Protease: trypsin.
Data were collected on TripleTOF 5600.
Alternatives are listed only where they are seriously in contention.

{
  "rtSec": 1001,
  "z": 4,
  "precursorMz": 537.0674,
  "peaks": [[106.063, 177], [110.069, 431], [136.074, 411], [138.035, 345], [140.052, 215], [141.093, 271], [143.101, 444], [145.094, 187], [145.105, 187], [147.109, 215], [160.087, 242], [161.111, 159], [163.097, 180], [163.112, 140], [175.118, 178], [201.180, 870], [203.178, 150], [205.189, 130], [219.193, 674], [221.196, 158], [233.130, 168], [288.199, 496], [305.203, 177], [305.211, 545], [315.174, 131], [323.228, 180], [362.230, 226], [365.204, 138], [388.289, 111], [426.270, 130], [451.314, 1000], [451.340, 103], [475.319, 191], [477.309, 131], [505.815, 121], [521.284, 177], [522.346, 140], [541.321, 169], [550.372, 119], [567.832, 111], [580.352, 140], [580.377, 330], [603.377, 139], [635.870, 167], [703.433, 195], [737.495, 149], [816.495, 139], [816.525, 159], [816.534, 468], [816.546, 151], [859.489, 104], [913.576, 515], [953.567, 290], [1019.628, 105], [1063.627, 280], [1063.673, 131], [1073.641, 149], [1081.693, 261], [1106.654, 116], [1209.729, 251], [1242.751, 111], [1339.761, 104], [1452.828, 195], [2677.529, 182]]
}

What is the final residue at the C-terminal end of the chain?
K, lysine.

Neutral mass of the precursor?
(m/z − 1.00728) × 4 = 2144.240 Da.

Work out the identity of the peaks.
451.314 is y1, 580.352 is y2, 703.433 is b3, 816.525 is b4, 913.576 is b5, 505.815 is b6^2+, 1209.729 is b8, 1452.828 is b10, 1063.673 is b7-H2O, 305.211 is intact tag

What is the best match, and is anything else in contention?
(itraq8)-RLELPPAQENIEK(itraq8) (confident)

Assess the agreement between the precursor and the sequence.
The m/z should be 537.0676 in theory, so the error is -0.5 ppm.